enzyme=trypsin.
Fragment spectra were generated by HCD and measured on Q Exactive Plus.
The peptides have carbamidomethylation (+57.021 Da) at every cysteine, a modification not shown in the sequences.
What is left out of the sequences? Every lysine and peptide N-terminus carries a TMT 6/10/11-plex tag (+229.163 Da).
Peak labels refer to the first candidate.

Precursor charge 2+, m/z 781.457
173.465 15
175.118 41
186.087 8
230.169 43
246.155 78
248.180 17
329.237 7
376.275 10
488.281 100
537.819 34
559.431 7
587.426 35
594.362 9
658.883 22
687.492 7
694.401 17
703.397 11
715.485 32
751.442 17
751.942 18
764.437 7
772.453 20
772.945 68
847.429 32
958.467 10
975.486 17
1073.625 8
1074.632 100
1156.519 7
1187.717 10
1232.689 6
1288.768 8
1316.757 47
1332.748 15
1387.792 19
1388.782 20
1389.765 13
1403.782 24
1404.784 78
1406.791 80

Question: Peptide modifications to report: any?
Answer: Nope.

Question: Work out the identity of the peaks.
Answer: 175.118 y1 +R; 246.155 y2 +A; 488.281 y4 +LE; 847.429 y7 +PFD; 975.486 y8 +Q; 587.426 b1 +K; 715.485 b2 +Q; 1074.632 b5 +PFD; 537.819 b5++; 1187.717 b6 +L; 594.362 b6++; 1316.757 b7 +E; 658.883 b7++; 1387.792 b8 +A; 694.401 b8++; 958.467 y8-NH3; 559.431 a1; 687.492 a2; 1288.768 a7; 772.453 p-H2O++; 772.945 p-NH3++; 230.169 tag ion

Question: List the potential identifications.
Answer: KQPFDLEAR 99%

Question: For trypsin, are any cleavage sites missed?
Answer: 1: after K1.